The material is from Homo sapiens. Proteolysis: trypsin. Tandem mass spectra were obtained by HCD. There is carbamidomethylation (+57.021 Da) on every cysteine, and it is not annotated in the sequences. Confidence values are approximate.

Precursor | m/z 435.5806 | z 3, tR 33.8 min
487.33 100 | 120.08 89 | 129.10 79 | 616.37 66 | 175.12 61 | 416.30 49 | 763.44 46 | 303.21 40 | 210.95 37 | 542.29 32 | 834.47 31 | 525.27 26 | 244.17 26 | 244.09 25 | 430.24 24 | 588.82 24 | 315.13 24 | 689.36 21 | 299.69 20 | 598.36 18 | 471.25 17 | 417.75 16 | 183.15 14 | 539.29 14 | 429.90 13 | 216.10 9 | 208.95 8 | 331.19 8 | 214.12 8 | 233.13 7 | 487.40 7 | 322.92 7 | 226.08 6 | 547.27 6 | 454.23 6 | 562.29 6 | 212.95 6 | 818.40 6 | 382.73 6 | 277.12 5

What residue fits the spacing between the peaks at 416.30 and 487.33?
With a residue mass of 71.04, alanine (A) matches the gap of 71.03.

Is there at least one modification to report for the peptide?
Nope.

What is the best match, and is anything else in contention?
KVNEAFEALKR (0.99)

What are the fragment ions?
immonium F (120.08); y1 (175.12); int VN (214.12); int NE-CO (216.10); int NE-H2O (226.08); int NE (244.09); y4(2+) (244.17); int FE (277.12); y5-H2O(2+) (299.69); y2 (303.21); int NEA (315.13); y3 (416.30); y7(2+) (417.75); precursor-NH3(3+) (429.90); b4-NH3 (454.23); b4 (471.25); y4 (487.33); b5-NH3 (525.27); y9(2+) (539.29); b5 (542.29); y10(2+) (588.82); y5-H2O (598.36); y5 (616.37); b6 (689.36); y6 (763.44); b7 (818.40); y7 (834.47)

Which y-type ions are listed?
y1, y2, y3, y4, y5, y6, y7, y9 and y10.